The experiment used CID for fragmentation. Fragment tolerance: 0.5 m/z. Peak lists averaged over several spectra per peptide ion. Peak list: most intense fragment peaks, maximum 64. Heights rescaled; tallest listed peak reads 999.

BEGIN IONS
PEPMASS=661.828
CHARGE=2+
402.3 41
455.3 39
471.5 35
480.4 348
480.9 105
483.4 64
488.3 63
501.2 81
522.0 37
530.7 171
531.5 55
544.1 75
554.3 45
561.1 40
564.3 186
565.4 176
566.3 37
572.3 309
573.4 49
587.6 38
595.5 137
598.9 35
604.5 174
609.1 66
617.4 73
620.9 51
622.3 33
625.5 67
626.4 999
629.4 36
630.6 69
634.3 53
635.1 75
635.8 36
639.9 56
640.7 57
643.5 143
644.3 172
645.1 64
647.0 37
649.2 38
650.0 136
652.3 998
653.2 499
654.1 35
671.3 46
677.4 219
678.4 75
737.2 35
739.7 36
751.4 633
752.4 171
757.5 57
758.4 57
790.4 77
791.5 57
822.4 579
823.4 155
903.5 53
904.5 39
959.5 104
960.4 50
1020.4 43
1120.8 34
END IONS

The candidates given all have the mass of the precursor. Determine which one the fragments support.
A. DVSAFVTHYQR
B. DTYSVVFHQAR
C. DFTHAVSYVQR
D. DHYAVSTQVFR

Answer: C
For the b and y ions, the match counts are 4 for A, 3 for B, 14 for C and 4 for D.

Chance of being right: 0.99
Fragment assignments: y3 at 402.3; y8(2+) at 480.4; b4 at 501.2; y9(2+) at 530.7; b5-H2O at 554.3; b5 at 572.3; b5 iso1 at 573.4; y10-H2O(2+) at 595.5; y10(2+) at 604.5; y5-H2O at 634.3; y5 at 652.3; b6 at 671.3; y6 at 751.4; y6 iso1 at 752.4; b7 at 758.4; y7 at 822.4; y7 iso1 at 823.4; y8 at 959.5; y8 iso1 at 960.4; b9 at 1020.4